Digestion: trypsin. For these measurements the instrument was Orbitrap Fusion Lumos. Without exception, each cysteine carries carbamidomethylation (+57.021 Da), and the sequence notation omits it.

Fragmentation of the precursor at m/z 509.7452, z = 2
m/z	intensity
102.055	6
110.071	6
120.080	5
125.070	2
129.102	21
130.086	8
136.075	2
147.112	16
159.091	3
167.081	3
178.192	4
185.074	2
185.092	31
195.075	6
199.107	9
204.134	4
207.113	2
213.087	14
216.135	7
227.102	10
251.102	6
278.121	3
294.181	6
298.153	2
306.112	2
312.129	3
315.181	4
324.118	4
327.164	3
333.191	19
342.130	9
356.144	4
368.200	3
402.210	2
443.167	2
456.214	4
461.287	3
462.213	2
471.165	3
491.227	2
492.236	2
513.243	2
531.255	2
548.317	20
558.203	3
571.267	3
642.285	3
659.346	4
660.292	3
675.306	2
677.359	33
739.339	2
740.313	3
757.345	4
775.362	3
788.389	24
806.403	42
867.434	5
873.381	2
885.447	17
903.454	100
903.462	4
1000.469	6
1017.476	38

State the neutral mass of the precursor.
(m/z − 1.00728) × 2 = 1017.476 Da.

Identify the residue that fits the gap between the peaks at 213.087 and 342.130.
Difference 129.043, in line with glutamate (E) (residue mass 129.043).

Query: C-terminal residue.
Lysine [K].

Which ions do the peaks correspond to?
102.055 imm E; 129.102 y1-H2O; 130.086 y1-NH3; 147.112 y1; 159.091 imm W; 185.092 a2; 195.075 b2-H2O; 199.107 int. PE-CO; 213.087 b2; 216.135 int. SK; 227.102 int. PE; 315.181 y2-H2O; 324.118 b3-H2O; 333.191 y2; 342.130 b3; 356.144 int. PEE; 402.210 int. SKW; 461.287 y3; 531.255 int. ESKW; 548.317 y4; 558.203 b5; 571.267 int. PEESK; 659.346 y5-H2O; 677.359 y5; 757.345 int. PEESKW; 788.389 y6-H2O; 806.403 y6; 885.447 y7-H2O; 903.454 y7

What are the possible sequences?
1. DPEESKWK (prob. 99%)

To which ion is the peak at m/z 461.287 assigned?
At m/z 461.287 the ion is y3, which denotes the last 3 residues (KWK), charge 1+.

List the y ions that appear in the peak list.
y1, y2, y3, y4, y5, y6 and y7.